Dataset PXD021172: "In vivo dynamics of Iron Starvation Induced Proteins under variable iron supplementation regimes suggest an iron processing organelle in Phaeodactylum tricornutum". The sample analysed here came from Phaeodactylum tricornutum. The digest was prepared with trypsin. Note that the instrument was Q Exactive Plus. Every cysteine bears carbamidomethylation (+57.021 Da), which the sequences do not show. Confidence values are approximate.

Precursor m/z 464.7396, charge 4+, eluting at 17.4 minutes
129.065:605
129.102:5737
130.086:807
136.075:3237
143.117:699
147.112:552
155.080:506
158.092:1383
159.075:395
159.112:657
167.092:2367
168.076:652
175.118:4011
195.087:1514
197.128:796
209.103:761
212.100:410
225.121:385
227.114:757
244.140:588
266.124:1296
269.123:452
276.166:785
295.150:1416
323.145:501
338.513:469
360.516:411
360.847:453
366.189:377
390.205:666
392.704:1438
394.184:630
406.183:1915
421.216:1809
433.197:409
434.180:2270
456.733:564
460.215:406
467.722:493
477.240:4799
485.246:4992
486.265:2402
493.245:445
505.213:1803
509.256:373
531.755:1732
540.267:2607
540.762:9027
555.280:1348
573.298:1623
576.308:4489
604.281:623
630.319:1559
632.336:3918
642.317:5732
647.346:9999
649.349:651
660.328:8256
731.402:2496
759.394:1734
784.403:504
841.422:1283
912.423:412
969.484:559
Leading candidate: SRLESSVQGAGHAVSNTR (almost certain)
Modifications: none
Monoisotopic mass: 1854.9296 Da
Intensity explained: 74%
Bonds covered: 15 of 17
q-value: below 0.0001
Source protein: Peptidase M16C associated domain-containing protein (PHATRDRAFT_232, B7FSD7)
Position in protein: 678-695
Species: Phaeodactylum tricornutum
Measured neutral mass: 1854.929 Da
Peaks accounted for: 647.346: y(6), 540.762: y(11)-NH3^2, 660.328: b(6), 642.317: y(13)^2, 485.246: y(10)^2, 477.240: y(4), 576.308: y(5), 175.118: y(1), 632.336: a(6), 540.267: y(11)-H2O^2, 731.402: a(7), 486.265: b(4), 167.092: int(GH-CO), 421.216: y(8)^2, 759.394: b(7), 573.298: b(5), 630.319: y(6)-NH3, 195.087: int(GH), 392.704: y(7)^2, 158.092: y(1)-NH3, 555.280: b(5)-H2O, 266.124: int(AGH), 841.422: y(8), 276.166: y(2), 209.103: int(HA), 227.114: b(2)-NH3, 390.205: y(3), 129.065: int(GA), 244.140: b(2), 456.733: y(9)^2, 969.484: y(10), 784.403: y(7), 323.145: int(GAGH), 460.215: y(4)-NH3